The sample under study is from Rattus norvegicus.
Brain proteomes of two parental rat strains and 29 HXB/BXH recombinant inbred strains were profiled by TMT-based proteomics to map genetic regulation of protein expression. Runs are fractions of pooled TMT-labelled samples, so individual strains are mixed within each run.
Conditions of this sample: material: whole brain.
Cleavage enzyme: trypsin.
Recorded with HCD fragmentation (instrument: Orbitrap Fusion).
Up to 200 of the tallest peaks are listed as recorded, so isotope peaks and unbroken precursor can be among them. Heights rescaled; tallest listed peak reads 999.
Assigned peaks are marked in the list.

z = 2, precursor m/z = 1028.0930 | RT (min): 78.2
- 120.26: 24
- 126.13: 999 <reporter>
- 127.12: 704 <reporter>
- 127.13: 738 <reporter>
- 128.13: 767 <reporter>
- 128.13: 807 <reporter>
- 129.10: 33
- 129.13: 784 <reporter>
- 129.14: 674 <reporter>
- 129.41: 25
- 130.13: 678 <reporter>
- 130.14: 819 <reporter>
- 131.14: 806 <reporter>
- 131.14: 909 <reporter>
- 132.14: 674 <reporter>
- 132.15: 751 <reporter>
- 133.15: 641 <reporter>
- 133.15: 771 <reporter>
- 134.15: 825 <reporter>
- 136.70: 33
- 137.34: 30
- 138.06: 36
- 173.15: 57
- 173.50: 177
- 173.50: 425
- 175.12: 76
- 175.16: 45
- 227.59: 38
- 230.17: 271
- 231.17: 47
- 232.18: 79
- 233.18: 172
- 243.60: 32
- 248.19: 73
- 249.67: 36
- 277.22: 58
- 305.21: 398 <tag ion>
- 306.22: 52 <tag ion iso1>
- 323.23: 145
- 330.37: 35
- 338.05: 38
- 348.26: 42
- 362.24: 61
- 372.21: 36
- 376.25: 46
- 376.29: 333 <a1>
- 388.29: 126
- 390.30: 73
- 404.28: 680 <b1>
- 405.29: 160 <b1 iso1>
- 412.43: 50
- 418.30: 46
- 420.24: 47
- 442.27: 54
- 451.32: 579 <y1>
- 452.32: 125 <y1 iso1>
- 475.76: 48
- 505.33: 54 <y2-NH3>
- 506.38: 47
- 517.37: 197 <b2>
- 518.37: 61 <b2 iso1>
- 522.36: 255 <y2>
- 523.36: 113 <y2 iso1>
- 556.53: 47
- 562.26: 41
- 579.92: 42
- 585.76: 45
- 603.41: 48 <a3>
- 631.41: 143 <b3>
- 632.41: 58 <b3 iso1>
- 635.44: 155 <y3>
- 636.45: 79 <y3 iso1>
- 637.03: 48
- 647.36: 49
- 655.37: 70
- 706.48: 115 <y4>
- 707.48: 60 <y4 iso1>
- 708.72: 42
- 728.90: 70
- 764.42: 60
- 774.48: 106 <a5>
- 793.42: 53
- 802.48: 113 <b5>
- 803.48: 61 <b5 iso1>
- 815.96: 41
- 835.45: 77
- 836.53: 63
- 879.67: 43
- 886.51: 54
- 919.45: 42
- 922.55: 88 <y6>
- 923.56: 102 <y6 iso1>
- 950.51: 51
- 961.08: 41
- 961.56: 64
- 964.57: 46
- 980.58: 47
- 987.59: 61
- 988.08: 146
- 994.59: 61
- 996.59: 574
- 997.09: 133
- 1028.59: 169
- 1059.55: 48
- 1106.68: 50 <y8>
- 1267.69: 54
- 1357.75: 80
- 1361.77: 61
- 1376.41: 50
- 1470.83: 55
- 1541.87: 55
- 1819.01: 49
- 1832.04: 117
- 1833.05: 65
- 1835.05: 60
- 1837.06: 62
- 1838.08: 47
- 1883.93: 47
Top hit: [TMTpro]-VLNGNM[Oxidation]LASEALAK[TMTpro], 0.99
Elemental formula: C77[13C]14H157N19[15N]4O27S | Calculated mass: 2054.1691 Da | Mass error: +1.1 ppm | Source protein: inositol-1,4-bisphosphate 1-phosphatase (Inpp1, A0ABK0LV86) | Residues: 157-170 | Organism: Rattus norvegicus | Observed mass: 2054.171 Da